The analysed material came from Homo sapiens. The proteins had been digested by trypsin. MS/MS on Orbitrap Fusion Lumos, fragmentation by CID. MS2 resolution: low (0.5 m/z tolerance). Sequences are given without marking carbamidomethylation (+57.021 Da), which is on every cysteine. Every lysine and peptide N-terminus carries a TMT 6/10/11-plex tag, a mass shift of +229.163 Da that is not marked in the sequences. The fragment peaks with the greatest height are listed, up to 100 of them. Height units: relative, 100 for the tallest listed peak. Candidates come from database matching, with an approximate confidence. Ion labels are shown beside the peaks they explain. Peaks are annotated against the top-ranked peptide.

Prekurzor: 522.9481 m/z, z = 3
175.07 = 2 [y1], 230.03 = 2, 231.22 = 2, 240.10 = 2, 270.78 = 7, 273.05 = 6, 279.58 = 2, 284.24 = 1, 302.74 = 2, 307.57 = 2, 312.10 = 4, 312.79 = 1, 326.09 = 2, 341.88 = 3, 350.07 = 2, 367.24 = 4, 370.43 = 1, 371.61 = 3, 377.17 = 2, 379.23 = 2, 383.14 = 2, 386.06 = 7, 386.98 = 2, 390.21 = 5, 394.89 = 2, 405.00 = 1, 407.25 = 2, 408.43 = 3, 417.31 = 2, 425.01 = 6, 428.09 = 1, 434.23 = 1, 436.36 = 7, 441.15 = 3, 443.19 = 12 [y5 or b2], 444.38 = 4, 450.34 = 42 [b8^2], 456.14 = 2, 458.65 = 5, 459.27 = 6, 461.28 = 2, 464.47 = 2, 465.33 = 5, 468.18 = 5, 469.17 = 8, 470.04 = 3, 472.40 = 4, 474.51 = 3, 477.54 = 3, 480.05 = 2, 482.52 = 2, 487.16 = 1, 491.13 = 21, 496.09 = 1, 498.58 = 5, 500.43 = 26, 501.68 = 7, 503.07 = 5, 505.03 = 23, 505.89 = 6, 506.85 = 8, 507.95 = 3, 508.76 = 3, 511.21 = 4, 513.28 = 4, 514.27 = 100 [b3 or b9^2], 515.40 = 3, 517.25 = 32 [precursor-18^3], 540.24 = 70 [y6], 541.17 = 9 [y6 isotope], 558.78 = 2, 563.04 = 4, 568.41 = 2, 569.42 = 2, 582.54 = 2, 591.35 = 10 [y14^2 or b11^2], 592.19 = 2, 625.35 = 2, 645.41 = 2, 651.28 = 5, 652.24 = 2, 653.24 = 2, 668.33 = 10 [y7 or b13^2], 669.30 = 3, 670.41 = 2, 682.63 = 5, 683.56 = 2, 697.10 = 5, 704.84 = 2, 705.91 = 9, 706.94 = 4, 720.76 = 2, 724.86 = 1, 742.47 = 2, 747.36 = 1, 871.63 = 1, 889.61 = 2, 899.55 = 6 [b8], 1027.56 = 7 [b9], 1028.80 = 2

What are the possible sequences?
1. RGAAGGAEQPGPGGR	secure

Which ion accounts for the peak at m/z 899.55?
m/z 899.55: b8, the first 8 residues (RGAAGGAE), charge 1+.

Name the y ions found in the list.
y1 and y6.